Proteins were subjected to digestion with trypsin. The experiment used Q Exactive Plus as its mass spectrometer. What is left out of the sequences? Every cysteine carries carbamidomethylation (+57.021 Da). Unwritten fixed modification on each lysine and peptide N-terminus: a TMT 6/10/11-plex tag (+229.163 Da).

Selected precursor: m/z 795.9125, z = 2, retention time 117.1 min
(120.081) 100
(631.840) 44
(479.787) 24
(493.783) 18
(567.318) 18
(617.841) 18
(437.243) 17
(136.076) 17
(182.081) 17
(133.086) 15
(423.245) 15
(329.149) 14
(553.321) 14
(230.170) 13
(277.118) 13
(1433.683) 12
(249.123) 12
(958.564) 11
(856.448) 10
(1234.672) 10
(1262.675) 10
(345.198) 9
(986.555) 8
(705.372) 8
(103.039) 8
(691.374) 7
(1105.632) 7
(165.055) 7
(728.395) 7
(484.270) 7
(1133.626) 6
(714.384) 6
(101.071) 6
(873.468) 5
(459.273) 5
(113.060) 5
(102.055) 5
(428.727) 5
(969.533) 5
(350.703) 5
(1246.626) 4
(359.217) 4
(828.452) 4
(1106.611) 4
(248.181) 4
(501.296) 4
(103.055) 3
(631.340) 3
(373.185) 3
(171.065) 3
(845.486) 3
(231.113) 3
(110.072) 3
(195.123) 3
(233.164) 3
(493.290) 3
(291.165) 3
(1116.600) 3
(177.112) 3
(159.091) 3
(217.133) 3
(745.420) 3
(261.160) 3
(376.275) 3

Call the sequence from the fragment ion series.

Precursor m/z 795.9125 at 2+ works out to 1589.810 Da neutral mass.

Take water plus a proton (19.018) as the start and read the y series from the C-terminus:
y1 182.081: +163.063 = Y
y2 329.149: +147.068 = F
y? 1246.626: +917.477 = an unresolved gap
From the end of the y ladder to the whole peptide (MH+): 344.19 = D with the terminal +229.16

Start at 1.007 (a proton) and follow the b series from the N-terminus:
b1 345.198: +344.191 = D with the terminal +229.16
b2 501.296: +156.098 = R
b4 745.420: +244.124 = a gap, perhaps F + P, or L/I + M
b5 873.468: +128.048 = Q
b6 986.555: +113.087 = L/I
b7 1133.626: +147.071 = F
b8 1262.675: +129.049 = E
MH+ minus water minus the last b ion: 310.13 = a gap, perhaps F + Y

The steps fix DR{244.124}QLFEFY, where a mass stands for residues that they leave open. I and L are not distinguished.

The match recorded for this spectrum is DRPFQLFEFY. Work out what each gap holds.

244.124 = PF (calculated 244.121)
The peptide's calculated mass is 1589.808 Da.

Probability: 99%
Peak identities: 182.081 -> y1 +Y; 329.149 -> y2 +F; 1246.626 -> y9; 345.198 -> b1 +D; 501.296 -> b2 +R; 745.420 -> b4 +PF; 873.468 -> b5 +Q; 437.243 -> b5^2; 986.555 -> b6 +L; 493.783 -> b6^2; 1133.626 -> b7 +F; 567.318 -> b7^2; 1262.675 -> b8 +E; 631.840 -> b8^2; 705.372 -> b9^2 +F; 484.270 -> b2-NH3; 728.395 -> b4-NH3; 856.448 -> b5-NH3; 428.727 -> b5-NH3^2; 969.533 -> b6-NH3; 1116.600 -> b7-NH3; 845.486 -> a5; 958.564 -> a6; 1105.632 -> a7; 1234.672 -> a8; 233.164 -> LF-CO internal; 249.123 -> FE-CO internal; 261.160 -> LF internal; 277.118 -> FE internal; 373.185 -> PFQ internal; 101.071 -> Imm-Q; 102.055 -> Imm-E; 120.081 -> Imm-F; 136.076 -> Imm-Y; 230.170 -> cleaved tag